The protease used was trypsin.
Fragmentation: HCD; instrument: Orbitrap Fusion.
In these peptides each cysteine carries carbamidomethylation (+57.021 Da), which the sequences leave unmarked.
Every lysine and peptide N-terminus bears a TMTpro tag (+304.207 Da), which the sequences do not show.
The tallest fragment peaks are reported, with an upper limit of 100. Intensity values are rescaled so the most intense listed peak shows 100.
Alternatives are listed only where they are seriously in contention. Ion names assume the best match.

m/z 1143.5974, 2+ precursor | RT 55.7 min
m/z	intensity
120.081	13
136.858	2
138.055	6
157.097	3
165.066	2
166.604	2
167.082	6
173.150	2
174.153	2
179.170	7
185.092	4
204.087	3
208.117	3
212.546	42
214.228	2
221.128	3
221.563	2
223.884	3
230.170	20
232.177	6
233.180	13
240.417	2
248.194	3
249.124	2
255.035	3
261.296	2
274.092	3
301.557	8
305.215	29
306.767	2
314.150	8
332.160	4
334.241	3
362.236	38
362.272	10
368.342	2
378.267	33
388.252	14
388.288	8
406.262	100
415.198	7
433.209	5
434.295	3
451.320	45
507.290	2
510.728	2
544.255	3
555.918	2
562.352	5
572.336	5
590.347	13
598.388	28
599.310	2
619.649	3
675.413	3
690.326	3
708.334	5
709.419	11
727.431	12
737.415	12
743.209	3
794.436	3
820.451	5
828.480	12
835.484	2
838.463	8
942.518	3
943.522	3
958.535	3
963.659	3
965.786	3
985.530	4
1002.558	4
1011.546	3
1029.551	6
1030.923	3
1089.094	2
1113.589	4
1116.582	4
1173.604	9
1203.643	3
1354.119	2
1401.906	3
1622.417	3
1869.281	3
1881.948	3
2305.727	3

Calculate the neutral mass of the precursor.
2285.180 Da = 2 × (m/z − 1.00728).

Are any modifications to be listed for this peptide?
None to report.

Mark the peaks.
120.081 -> imm. F; 157.097 -> internal-PS-28; 167.082 -> internal-PS-18; 185.092 -> internal-PS; 221.128 -> internal-FT-28; 249.124 -> internal-FT; 305.215 -> whole tag; 314.150 -> internal-PSF-18; 332.160 -> internal-PSF; 378.267 -> a1; 406.262 -> b1; 433.209 -> internal-PSFT; 434.295 -> y1-17; 451.320 -> y1; 562.352 -> a3; 572.336 -> b3-18; 590.347 -> b3; 598.388 -> y2; 708.334 -> internal-PSFTFQ; 709.419 -> y3-18; 727.431 -> y3; 737.415 -> b4; 820.451 -> b5-18; 828.480 -> y4; 838.463 -> b5; 942.518 -> y5; 943.522 -> y5 13C; 985.530 -> b6; 1011.546 -> y6-18; 1029.551 -> y6; 1113.589 -> b7; 1116.582 -> y7; 1173.604 -> y8

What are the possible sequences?
* TPSFTFQGSSNTEFK | 0.99